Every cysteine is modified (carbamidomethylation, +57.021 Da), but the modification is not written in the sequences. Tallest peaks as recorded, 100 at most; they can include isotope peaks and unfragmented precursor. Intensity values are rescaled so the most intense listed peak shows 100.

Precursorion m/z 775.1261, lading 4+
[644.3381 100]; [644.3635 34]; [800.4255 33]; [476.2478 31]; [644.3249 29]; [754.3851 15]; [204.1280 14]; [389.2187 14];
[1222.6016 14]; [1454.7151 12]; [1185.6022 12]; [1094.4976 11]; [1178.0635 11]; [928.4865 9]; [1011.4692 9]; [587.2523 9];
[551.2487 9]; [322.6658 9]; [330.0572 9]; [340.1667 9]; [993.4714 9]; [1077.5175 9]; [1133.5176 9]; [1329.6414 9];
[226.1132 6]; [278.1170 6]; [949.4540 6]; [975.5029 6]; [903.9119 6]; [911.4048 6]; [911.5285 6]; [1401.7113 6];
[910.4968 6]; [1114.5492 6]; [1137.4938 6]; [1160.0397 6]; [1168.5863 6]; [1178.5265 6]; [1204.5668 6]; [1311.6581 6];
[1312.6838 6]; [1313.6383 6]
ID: NPQPQAQQTTQTTTTAAGSAADQGVPASGQGK
Probability: 90%
Chemical formula: C125H205N41O51 | Monoisotopic mass: 3096.4708 Da | Bond coverage: 11 of 31 | Protein match: Membrane protein insertase YidC (yidC, P65625) | Residues: 28-59 | Residues whose order the peaks leave open: N1-Q3, P4-T9, T10-Q11, T12-A17, G18-S19, A21-D22, G24-V25, P26-A27, G29-K32
Matched peaks: 644.3381 y7, 800.4255 y9, 476.2478 y5, 389.2187 y4, 1222.6016 b11, 1454.7151 y17-NH3, 1185.6022 y13, 928.4865 y10, 322.6658 y7++, 340.1667 b3, 993.4714 b9, 1077.5175 b10-NH3, 1329.6414 y15, 1114.5492 y12, 1204.5668 b11-H2O, 1311.6581 y15-H2O

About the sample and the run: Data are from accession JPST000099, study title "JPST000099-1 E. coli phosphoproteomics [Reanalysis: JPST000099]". Origin (species): Escherichia coli. The sample: extract: phosphopeptide enrichment. The protein sample was treated with trypsin for digestion. Instrument of acquisition: TripleTOF 5600.